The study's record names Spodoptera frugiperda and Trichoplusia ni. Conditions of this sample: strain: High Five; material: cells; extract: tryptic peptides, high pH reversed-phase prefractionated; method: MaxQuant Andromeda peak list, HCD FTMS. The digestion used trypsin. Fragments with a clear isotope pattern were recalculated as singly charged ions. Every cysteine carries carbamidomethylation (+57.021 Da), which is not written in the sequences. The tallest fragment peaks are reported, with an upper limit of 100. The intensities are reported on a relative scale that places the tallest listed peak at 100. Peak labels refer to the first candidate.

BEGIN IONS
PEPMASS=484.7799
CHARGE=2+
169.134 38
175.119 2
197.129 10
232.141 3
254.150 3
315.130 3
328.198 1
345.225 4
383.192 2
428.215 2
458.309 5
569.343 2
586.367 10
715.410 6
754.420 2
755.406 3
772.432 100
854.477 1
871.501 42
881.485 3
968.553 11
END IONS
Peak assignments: y1+ +R at 175.119, y2+ +G at 232.141, y3+ +L at 345.225, y4+ +L at 458.309, y5+ +Q at 586.367, y6+ +E at 715.410, y7+ +G at 772.432, y8+ +V at 871.501, b2+ +PV at 197.129, b3+ +G at 254.150, b4+ +E at 383.192, y3-NH3+ at 328.198, y5-NH3+ at 569.343, y7-H2O+ at 754.420, y7-NH3+ at 755.406, y8-NH3+ at 854.477, a2+ at 169.134, parent+ at 968.553, int GEQ at 315.130, int GEQL at 428.215
Hits:
  PVGEQLLGR: almost certain, 99%
Modified residues: none; Precursor error: +0.2 ppm; Precursor neutral mass: 967.545 Da